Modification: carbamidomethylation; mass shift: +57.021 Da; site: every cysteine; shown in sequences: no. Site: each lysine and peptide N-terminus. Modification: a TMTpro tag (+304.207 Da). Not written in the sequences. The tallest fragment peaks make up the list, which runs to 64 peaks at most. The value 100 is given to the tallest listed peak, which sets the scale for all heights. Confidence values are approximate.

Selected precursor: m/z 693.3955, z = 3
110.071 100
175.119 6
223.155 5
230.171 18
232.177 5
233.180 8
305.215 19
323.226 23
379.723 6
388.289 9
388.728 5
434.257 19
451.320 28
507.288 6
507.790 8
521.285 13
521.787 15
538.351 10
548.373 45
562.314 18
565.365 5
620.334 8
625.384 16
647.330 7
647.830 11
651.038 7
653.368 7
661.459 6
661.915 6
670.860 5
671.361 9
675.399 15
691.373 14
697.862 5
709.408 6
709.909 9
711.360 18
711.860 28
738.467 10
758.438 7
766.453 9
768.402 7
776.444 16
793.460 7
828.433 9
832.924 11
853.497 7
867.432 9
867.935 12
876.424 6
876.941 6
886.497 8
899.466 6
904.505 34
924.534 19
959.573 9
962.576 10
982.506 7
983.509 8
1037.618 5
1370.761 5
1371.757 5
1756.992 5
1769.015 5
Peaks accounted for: {"110.07": "imm H", "305.22": "tag ion", "434.26": "b1", "451.32": "y1", "521.29": "b6^2", "521.79": "b6^2 isotope", "538.35": "y2", "562.31": "b2", "625.38": "y3", "670.86": "b9^2", "675.40": "b3", "738.47": "y4", "758.44": "b4-H2O", "776.44": "b4", "853.50": "y5", "886.50": "b5-H2O", "904.51": "b5", "924.53": "y6", "1037.62": "y7"}
Potential peptides: {"EQITQHIADLSSK": "high, 99%"}
PTMs: only the fixed ones | Molecular formula: C78[13C]14H154N20[15N]4O29 | Calculated monoisotopic mass: 2077.1665 Da | Cleavages seen: 12 of 12 | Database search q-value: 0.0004 | Taxon: Homo sapiens | Precursor neutral mass: 2077.165 Da | Stretches of unproven order: none

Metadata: The material is from Homo sapiens. The sample: material: cells. The peptides result from digestion with trypsin. Fragmented using HCD.